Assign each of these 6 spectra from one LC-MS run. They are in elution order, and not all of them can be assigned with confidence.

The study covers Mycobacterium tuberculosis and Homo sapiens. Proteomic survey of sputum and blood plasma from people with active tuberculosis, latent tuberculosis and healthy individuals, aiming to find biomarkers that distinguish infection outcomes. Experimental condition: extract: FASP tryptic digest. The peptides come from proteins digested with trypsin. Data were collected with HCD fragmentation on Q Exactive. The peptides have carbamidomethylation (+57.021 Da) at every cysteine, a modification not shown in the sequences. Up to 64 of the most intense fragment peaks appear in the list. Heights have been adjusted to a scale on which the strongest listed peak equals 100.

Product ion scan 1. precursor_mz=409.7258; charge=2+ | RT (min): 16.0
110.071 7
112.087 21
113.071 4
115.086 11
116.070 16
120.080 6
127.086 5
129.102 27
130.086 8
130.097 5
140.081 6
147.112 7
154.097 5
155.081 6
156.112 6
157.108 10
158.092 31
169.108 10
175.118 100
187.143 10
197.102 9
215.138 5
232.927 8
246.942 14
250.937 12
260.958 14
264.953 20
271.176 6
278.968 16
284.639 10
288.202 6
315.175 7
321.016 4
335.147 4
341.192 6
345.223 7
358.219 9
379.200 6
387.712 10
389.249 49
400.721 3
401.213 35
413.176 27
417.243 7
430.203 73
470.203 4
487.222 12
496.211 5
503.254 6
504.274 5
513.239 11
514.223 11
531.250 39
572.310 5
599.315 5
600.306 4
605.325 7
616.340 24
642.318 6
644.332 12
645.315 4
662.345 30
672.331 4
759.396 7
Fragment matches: 175.118 (y1 +R), 288.202 (y2 +L), 389.249 (y3 +T), 504.274 (y4 +D), 605.325 (y5 +T), 662.345 (y6 +G), 315.175 (b3 +RGT), 430.203 (b4 +D), 531.250 (b5 +T), 644.332 (b6 +L), 157.108 (y1-H2O), 158.092 (y1-NH3), 271.176 (y2-NH3), 645.315 (y6-NH3), 197.102 (b2-NH3), 413.176 (b4-NH3), 513.239 (b5-H2O), 514.223 (b5-NH3), 503.254 (a5), 616.340 (a6), 400.721 (parent-H2O++), 401.213 (parent-NH3++), 187.143 (int TL-CO), 215.138 (int TL), 112.087 (imm. R-NH3)
Candidates, best first:
  RGTDTLR (99%)

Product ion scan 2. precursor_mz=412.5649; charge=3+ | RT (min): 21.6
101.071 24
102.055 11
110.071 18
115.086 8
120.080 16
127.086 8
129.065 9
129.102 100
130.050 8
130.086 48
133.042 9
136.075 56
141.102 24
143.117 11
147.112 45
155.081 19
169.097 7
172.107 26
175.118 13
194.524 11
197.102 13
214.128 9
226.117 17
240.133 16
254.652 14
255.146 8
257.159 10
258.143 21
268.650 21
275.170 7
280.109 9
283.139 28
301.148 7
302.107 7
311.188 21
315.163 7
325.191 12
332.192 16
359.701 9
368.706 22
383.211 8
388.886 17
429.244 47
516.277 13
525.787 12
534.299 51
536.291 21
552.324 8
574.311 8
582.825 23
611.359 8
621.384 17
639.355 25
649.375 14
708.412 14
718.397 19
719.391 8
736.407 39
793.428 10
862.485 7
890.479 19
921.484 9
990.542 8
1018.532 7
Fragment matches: 147.112 (y1 +K), 275.170 (y2 +Q), 332.192 (y3 +G), 429.244 (y4 +P), 516.277 (y5 +S), 534.299 (y10++), 582.825 (y11++ +P), 388.886 (y11+++), 169.097 (b2 +AP), 226.117 (b3 +G), 129.102 (y1-H2O), 130.086 (y1-NH3), 257.159 (y2-H2O), 258.143 (y2-NH3), 315.163 (y3-NH3), 525.787 (y10-NH3++), 574.311 (y11-NH3++), 536.291 (b11-H2O++), 141.102 (a2), 283.139 (int PGQ), 649.375 (int PGRPQL), 101.071 (imm. Q)
Candidates, best first:
  APGRPQLSPGQK (99%)

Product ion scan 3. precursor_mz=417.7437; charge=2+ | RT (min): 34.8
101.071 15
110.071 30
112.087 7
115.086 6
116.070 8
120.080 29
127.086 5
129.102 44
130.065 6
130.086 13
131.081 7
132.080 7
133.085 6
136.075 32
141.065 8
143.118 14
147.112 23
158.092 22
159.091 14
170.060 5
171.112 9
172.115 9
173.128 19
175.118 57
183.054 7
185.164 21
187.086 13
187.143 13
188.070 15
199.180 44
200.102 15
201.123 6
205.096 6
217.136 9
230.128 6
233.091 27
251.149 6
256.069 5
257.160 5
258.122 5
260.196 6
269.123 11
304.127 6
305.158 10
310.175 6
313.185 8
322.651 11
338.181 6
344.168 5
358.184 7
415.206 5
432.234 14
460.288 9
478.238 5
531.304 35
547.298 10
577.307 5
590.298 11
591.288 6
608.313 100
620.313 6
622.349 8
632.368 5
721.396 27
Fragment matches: none made
Candidates, best first: unidentified

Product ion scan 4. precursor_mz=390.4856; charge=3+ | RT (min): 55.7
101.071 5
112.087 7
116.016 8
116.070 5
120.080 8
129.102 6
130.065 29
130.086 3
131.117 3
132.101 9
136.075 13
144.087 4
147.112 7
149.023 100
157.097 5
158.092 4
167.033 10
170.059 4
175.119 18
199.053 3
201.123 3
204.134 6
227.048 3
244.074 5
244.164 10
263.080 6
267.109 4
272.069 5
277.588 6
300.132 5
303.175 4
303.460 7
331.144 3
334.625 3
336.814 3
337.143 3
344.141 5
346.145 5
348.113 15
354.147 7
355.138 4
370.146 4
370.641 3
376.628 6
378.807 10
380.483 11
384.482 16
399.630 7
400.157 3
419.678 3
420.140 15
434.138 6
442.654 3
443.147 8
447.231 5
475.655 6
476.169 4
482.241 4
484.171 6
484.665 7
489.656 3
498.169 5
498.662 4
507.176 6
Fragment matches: 175.119 (y1 +R), 303.175 (y3 +GA), 337.143 (y9+++), 158.092 (y1-NH3), 384.482 (parent-H2O+++), 112.087 (imm. R-NH3)
Candidates, best first:
  CCSWSADGAR (60%)
  none of these (40%)

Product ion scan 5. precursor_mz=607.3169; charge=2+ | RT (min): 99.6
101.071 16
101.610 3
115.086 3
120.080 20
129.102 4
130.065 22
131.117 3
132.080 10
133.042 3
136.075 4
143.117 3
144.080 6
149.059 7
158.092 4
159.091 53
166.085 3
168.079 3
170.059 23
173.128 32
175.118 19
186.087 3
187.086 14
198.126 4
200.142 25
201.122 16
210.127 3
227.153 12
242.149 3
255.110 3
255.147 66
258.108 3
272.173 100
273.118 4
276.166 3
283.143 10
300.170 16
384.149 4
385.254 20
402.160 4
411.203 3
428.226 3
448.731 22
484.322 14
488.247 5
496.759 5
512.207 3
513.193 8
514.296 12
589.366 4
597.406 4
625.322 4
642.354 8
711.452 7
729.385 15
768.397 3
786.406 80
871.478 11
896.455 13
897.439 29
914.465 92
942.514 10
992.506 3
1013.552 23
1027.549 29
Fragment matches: 175.118 (y1 +R), 272.173 (y2 +P), 385.254 (y3 +L), 514.296 (y4 +E), 642.354 (y5 +Q), 729.385 (y6 +S), 786.406 (y7 +G), 914.465 (y8 +Q), 1027.549 (y9 +L), 300.170 (b2 +WL), 428.226 (b3 +Q), 158.092 (y1-NH3), 255.147 (y2-NH3), 625.322 (y5-NH3), 768.397 (y7-H2O), 896.455 (y8-H2O), 897.439 (y8-NH3), 448.731 (y8-H2O++), 411.203 (b3-NH3), 186.087 (int QG), 242.149 (int LQ), 255.110 (int QGS-H2O), 258.108 (int QE), 273.118 (int QGS), 402.160 (int GSQE), 101.071 (imm. Q), 159.091 (imm. W)
Candidates, best first:
  WLQGSQELPR (99%)

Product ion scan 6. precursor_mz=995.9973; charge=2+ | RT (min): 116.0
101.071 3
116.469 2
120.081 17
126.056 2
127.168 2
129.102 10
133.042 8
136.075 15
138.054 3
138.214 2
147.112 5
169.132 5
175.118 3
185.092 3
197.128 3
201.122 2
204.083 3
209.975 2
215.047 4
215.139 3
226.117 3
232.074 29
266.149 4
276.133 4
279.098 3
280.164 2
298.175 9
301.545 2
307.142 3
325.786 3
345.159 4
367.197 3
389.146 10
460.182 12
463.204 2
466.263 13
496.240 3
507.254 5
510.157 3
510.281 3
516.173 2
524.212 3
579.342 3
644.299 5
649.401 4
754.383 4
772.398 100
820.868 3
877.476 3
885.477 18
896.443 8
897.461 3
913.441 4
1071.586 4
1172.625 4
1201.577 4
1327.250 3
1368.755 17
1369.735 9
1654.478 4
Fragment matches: 147.112 (y1 +K), 307.142 (y2 +C), 507.254 (y4 +SL), 772.398 (y7 +PPA), 885.477 (y8 +L), 1071.586 (y10 +SV), 1172.625 (y11 +T), 1368.755 (y13 +PV), 232.074 (b2 +AC), 345.159 (b3 +L), 460.182 (b4 +D), 129.102 (y1-H2O), 754.383 (y7-H2O), 1201.577 (b11-H2O), 204.083 (a2), 169.132 (int PV-CO), 197.128 (int PV), 201.122 (int VT), 266.149 (int PPA), 279.098 (int DY), 280.164 (int PVT-H2O), 298.175 (int PVT), 389.146 (int CLD), 466.263 (int PPASL), 133.042 (imm. C(cam)), 136.075 (imm. Y)
Candidates, best first:
  ACLDYPVTSVLPPASLCK (99%)